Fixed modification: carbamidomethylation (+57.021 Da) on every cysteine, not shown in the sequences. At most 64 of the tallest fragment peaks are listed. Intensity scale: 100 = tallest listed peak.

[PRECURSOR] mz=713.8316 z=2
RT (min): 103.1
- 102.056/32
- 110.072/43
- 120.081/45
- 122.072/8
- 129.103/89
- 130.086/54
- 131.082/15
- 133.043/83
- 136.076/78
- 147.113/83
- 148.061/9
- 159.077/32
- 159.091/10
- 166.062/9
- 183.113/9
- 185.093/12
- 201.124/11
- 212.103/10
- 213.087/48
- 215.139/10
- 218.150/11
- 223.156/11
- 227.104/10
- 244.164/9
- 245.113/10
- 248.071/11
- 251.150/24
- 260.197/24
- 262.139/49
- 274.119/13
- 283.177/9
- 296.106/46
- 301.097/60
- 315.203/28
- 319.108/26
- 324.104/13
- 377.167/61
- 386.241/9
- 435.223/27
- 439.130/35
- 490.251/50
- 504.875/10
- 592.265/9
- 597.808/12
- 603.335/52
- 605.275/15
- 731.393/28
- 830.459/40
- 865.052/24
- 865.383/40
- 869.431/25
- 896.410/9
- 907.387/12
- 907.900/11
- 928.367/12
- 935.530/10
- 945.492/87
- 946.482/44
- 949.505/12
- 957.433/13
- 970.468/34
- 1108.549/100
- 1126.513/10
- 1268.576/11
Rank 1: ASCYDVQIIDDK
Chance of being right: 99%
Formula: C60H95N15O23S | Precursor error: +2.8 ppm | Intensity explained: 60% | Backbone bonds with an ion: 10 of 11 | Residues the ladder does not order: A1-S2
Fragment annotation:
- 102.056/32 [none]
- 110.072/43 [none]
- 120.081/45 [none]
- 122.072/8 [none]
- 129.103/89 [y1-H2O]
- 130.086/54 [y1-NH3]
- 131.082/15 [a2]
- 133.043/83 [immonium C(cam)]
- 136.076/78 [immonium Y]
- 147.113/83 [y1]
- 148.061/9 [none]
- 159.077/32 [b2]
- 159.091/10 [none]
- 166.062/9 [none]
- 183.113/9 [none]
- 185.093/12 [none]
- 201.124/11 [none]
- 212.103/10 [none]
- 213.087/48 [none]
- 215.139/10 [none]
- 218.150/11 [none]
- 223.156/11 [none]
- 227.104/10 [none]
- 244.164/9 [none]
- 245.113/10 [y2-NH3]
- 248.071/11 [int SC]
- 251.150/24 [none]
- 260.197/24 [none]
- 262.139/49 [y2]
- 274.119/13 [none]
- 283.177/9 [none]
- 296.106/46 [int CY-CO]
- 301.097/60 [b3-H2O]
- 315.203/28 [none]
- 319.108/26 [b3]
- 324.104/13 [int CY]
- 377.167/61 [y3]
- 386.241/9 [none]
- 435.223/27 [none]
- 439.130/35 [int CYD]
- 490.251/50 [y4]
- 504.875/10 [none]
- 592.265/9 [none]
- 597.808/12 [none]
- 603.335/52 [y5]
- 605.275/15 [none]
- 731.393/28 [y6]
- 830.459/40 [y7]
- 865.052/24 [none]
- 865.383/40 [none]
- 869.431/25 [none]
- 896.410/9 [none]
- 907.387/12 [none]
- 907.900/11 [none]
- 928.367/12 [none]
- 935.530/10 [none]
- 945.492/87 [y8]
- 946.482/44 [none]
- 949.505/12 [none]
- 957.433/13 [none]
- 970.468/34 [none]
- 1108.549/100 [y9]
- 1126.513/10 [none]
- 1268.576/11 [y10]

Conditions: Source organism: Homo sapiens. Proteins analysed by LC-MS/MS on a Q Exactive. Method used for fragmentation: HCD.